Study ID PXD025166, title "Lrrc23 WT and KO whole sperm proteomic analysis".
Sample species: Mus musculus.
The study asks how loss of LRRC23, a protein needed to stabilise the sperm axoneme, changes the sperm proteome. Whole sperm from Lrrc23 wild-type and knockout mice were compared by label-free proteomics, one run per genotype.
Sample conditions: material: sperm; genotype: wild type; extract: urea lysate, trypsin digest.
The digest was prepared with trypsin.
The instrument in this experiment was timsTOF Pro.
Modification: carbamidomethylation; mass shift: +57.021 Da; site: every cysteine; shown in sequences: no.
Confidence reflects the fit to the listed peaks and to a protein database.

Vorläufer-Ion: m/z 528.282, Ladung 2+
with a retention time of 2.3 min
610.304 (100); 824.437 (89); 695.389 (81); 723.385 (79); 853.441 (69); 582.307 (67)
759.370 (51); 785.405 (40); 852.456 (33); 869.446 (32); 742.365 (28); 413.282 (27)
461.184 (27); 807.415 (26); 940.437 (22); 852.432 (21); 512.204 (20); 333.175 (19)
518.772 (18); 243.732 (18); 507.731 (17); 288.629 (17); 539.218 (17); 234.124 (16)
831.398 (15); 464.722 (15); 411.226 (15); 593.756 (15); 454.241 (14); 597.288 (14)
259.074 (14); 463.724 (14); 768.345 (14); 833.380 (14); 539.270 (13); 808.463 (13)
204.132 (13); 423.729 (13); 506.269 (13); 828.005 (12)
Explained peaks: nothing assigned
Top hit: unassigned